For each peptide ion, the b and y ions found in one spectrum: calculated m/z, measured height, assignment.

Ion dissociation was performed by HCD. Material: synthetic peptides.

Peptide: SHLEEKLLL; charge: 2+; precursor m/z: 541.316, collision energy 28
132.102 = 7 y1
225.098 = 100 b2
245.186 = 27 y2
338.182 = 25 b3
358.270 = 1 y3
362.685 = 3 b6++
419.227 = 34 b7++
467.225 = 10 b4
475.769 = 58 b8++
486.365 = 5 y4
497.800 = 17 y8++
596.267 = 13 b5
615.408 = 7 y5
724.362 = 24 b6
744.450 = 17 y6
837.446 = 38 b7
857.534 = 35 y7
950.531 = 8 b8

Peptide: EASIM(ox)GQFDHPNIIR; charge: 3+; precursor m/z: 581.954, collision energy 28
175.119 = 7 y1
201.087 = 6 b2
288.119 = 5 b3
288.203 = 3 y2
306.695 = 4 y5++
375.224 = 6 y6++
401.287 = 1 y3
432.738 = 3 y7++
506.272 = 11 y8++
515.330 = 2 y4
548.238 = 1 b5
570.301 = 5 y9++
598.812 = 86 y10++
612.383 = 30 y5
672.330 = 100 y11++
728.872 = 13 y12++
749.442 = 9 y6
772.388 = 23 y13++
807.906 = 2 y14++
864.469 = 4 y7
880.387 = 1 b8
1011.537 = 6 y8
1196.617 = 2 y10

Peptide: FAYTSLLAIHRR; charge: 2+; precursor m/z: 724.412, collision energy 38
175.119 = 100 y1
219.113 = 74 b2
331.220 = 6 y2
382.176 = 14 b3
383.246 = 4 y6++
439.788 = 7 y7++
468.279 = 14 y3
483.224 = 8 b4
483.304 = 10 y8++
533.828 = 13 y9++
570.256 = 6 b5
581.363 = 8 y4
615.359 = 34 y10++
650.878 = 13 y11++
652.400 = 19 y5
683.340 = 5 b6
765.484 = 13 y6
796.424 = 4 b7
878.568 = 9 y7
965.600 = 16 y8
1066.648 = 21 y9
1229.711 = 6 y10
1273.705 = 8 b11

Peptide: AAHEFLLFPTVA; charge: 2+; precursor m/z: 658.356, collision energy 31
189.123 = 28 y2
280.140 = 4 b3
290.171 = 3 y3
387.224 = 53 y4
391.713 = 2 b7++
409.183 = 11 b4
465.248 = 6 b8++
513.774 = 2 b9++
534.292 = 11 y5
556.251 = 20 b5
564.298 = 3 b10++
669.336 = 49 b6
782.420 = 90 b7
929.488 = 100 b8
1127.588 = 5 b10

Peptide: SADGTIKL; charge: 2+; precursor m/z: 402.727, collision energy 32
132.102 = 9 y1
159.076 = 80 b2
260.197 = 100 y2
274.103 = 61 b3
373.281 = 13 y3
474.329 = 5 y4
531.350 = 29 y5
646.377 = 59 y6
717.414 = 15 y7

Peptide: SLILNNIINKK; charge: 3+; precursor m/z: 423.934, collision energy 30
147.113 = 39 y1
201.123 = 93 b2
275.208 = 29 y2
314.207 = 14 b3
389.251 = 37 y3
478.798 = 79 y8++
502.335 = 74 y4
535.340 = 80 y9++
615.419 = 22 y5
729.462 = 34 y6
843.505 = 100 y7
956.589 = 30 y8

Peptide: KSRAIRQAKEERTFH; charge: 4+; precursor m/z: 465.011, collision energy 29
156.077 = 43 y1
345.172 = 100 y5++
567.988 = 57 b14+++
584.849 = 71 b10++

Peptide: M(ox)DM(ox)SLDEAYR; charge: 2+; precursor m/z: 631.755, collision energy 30
175.119 = 19 y1
263.070 = 39 b2
338.182 = 19 y2
409.219 = 26 y3
410.105 = 23 b3
497.137 = 8 b4
500.724 = 9 y8++
538.262 = 38 y4
558.237 = 2 y9++
610.221 = 2 b5
653.289 = 95 y5
766.373 = 47 y6
853.405 = 100 y7
1000.440 = 36 y8
1115.467 = 18 y9

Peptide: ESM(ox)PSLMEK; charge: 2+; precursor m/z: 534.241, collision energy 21
147.113 = 6 y1
217.082 = 2 b2
276.155 = 7 y2
352.686 = 5 y6++
364.117 = 6 b3
407.196 = 15 y3
426.204 = 16 y7++
469.720 = 3 y8++
520.280 = 7 y4
607.312 = 5 y5
704.365 = 100 y6
851.400 = 5 y7

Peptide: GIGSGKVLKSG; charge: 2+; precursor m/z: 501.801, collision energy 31
163.071 = 35 y2
171.113 = 52 b2
228.134 = 10 b3
291.166 = 20 y3
315.166 = 4 b4
344.721 = 4 y7++
388.237 = 9 y8++
404.250 = 9 y4
416.748 = 57 y9++
420.769 = 2 b9++
464.285 = 15 b10++
473.290 = 10 y10++
500.283 = 4 b6
503.319 = 9 y5
599.351 = 17 b7
631.414 = 2 y6
688.435 = 16 y7
712.435 = 21 b8
775.467 = 7 y8
832.489 = 100 y9
840.530 = 7 b9

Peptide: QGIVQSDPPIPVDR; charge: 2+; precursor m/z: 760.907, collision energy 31
175.119 = 5 y1
186.087 = 8 b2
290.146 = 1 y2
299.171 = 24 b3
397.232 = 5 y7++
398.240 = 6 b4
486.267 = 27 y4
526.298 = 2 b5
696.404 = 5 y6
728.357 = 5 b7
793.457 = 100 y7
908.484 = 3 y8
995.516 = 9 y9
1035.547 = 2 b10
1123.574 = 11 y10
1222.643 = 10 y11